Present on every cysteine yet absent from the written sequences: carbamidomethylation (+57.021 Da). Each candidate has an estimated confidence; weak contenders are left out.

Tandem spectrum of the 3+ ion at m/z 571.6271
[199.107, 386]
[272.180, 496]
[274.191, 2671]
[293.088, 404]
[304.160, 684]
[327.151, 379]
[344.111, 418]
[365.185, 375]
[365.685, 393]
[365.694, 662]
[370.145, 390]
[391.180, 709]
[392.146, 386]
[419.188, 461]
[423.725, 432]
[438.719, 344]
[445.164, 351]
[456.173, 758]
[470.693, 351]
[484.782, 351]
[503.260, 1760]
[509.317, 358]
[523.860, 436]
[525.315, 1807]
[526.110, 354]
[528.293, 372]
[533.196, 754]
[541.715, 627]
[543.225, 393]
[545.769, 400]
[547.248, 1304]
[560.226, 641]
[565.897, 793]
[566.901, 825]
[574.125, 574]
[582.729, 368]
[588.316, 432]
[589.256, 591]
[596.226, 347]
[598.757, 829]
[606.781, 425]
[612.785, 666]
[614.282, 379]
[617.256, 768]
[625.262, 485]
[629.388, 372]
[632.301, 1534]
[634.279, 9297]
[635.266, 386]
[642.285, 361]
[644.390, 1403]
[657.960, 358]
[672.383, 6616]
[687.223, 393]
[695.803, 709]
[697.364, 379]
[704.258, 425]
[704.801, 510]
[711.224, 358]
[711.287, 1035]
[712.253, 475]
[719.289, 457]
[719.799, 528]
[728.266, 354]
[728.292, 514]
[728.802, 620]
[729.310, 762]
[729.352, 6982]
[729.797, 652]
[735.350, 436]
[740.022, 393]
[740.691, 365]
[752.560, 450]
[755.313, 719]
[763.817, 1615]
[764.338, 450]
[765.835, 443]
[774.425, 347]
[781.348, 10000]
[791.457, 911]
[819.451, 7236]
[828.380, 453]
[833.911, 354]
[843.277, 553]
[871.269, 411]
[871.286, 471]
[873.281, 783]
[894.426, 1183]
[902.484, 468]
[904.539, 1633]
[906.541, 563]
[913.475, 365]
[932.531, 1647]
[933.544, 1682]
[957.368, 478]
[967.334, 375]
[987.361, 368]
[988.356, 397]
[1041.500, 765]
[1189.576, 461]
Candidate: RPLSAFFLFSQDER
Certainty: leaning
Other candidates: RPLSAFFIFSQDER - doubtful
Peak identities, taking the likeliest candidate: y2 (304.160); y3 (419.188); y4 (547.248); y5 (634.279); y6 (781.348); y6++ (391.180); y7 (894.426); y8 (1041.500); b5 (525.315); b6 (672.383); b7 (819.451); b8 (932.531); y5-NH3 (617.256); y7-H2O++ (438.719); a6 (644.390); a7 (791.457); a8 (904.539)

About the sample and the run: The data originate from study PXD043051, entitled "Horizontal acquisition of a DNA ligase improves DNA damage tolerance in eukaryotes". This sample is of Adineta vaga origin. Experimental condition: material: whole animal soluble protein extract. The sample was digested using trypsin. Instrument = timsTOF Pro.